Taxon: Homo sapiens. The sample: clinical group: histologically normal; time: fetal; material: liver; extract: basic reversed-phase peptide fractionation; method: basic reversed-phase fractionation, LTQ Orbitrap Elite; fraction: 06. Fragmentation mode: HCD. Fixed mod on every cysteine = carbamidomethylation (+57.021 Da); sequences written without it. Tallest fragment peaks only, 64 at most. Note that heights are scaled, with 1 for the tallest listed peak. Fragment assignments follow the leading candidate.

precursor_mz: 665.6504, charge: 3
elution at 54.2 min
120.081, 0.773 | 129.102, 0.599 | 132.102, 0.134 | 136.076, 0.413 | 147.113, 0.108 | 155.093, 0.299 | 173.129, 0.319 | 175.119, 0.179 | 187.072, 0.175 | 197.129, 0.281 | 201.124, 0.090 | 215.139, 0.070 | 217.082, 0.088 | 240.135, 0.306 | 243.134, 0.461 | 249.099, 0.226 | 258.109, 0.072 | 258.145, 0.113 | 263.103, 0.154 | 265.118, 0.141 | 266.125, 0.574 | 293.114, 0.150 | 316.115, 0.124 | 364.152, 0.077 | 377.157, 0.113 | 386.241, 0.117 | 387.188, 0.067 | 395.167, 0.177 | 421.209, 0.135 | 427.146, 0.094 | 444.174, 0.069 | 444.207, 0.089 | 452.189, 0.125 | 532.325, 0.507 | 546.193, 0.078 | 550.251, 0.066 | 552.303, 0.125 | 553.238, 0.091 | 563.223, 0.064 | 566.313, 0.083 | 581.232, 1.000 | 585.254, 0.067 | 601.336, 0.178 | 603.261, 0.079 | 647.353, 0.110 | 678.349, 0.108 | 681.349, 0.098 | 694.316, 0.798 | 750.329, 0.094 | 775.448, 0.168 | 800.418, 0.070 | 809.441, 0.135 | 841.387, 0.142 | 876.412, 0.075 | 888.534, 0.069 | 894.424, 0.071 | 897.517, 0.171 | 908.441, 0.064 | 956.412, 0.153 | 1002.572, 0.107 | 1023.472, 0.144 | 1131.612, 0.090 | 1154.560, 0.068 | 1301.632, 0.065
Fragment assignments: y1 +I = 132.102, y4 +KYE = 552.303, y5 +E = 681.349, y6 +K = 809.441, y9 +DTE = 1154.560, y10 +F = 1301.632, b2 +HQ = 266.125, b3 +E = 395.167, b4 +G = 452.189, b5 +E = 581.232, b6 +I = 694.316, b7 +F = 841.387, b8 +D = 956.412, y2-H2O = 243.134, b2-NH3 = 249.099, b3-H2O = 377.157, b5-H2O = 563.223, a5 = 553.238, internal-EG = 187.072, internal-DT = 217.082, internal-EK-H2O = 240.135, internal-QE = 258.109, internal-EK = 258.145, internal-FD = 263.103, internal-YE-CO = 265.118, internal-YE = 293.114, internal-EGE = 316.115, internal-FDT = 364.152, internal-KEK = 386.241, internal-EKE = 387.188, internal-EKY = 421.209, internal-QEGE = 444.174, internal-EKYE = 550.251, immonium F = 120.081, immonium Y = 136.076
Best candidate: HQEGEIFDTEKEKYEI
Posterior probability: 0.99
PTMs: none; Molecular formula: C88H131N21O32; Calculated mass: 1993.9269 Da; Matched intensity: 63%; Backbone bonds with an ion: 11 of 15; Source protein: Large ribosomal subunit protein eL6 (RPL6, Q02878); Location: 227-242; Observed mass: 1993.929 Da